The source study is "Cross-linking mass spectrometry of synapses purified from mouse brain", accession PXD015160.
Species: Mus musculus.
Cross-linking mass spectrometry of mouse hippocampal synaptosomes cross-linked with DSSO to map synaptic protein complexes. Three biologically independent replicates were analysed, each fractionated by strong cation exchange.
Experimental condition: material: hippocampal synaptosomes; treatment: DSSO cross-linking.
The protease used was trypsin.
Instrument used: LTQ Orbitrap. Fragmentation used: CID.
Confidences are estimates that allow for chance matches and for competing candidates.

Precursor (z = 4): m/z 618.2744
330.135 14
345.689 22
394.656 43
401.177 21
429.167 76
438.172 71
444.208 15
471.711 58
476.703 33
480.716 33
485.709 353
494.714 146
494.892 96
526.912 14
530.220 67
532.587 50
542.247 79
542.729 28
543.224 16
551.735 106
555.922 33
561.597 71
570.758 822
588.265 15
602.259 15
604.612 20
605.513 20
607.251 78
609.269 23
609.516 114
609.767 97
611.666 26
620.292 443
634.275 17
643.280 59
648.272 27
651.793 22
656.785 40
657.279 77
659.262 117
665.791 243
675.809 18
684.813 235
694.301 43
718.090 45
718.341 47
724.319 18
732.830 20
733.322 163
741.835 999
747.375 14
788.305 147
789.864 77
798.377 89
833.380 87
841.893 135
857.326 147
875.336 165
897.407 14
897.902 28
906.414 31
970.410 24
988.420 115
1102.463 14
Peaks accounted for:
345.689  y6++
542.247  y9++
570.758  y10++
620.292  y11++
684.813  y12++
741.835  y13++
494.892  y13+++
798.377  y14++
532.587  y14+++
841.893  y15++
561.597  y15+++
906.414  y16++
604.612  y16+++
401.177  b3
530.220  b4
659.262  b5
330.135  b5++
788.305  b6
394.656  b6++
875.336  b7
438.172  b7++
988.420  b8
494.714  b8++
1102.463  b9
551.735  b9++
665.791  b11++
694.301  b12++
675.809  y12-H2O++
732.830  y13-H2O++
733.322  y13-NH3++
789.864  y14-NH3++
833.380  y15-NH3++
897.407  y16-H2O++
897.902  y16-NH3++
857.326  b7-H2O
429.167  b7-H2O++
970.410  b8-H2O
485.709  b8-H2O++
542.729  b9-H2O++
543.224  b9-NH3++
607.251  b10-H2O++
656.785  b11-H2O++
657.279  b11-NH3++
444.208  int ESLN
Candidate sequences:
1. REDEEESLNEVGYDDIGGC[Carbamidomethyl]RK (prob. 99%)
Modifications: carbamidomethylation on C19
Mass error: -1.2 ppm
Intensity explained: 89%
Cleavages seen: 11 of 20
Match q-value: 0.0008
Source protein: Transitional endoplasmic reticulum ATPase (Vcp, Q01853)
Position in protein: 191-211
Protein's organism: Mus musculus
Observed mass: 2469.068 Da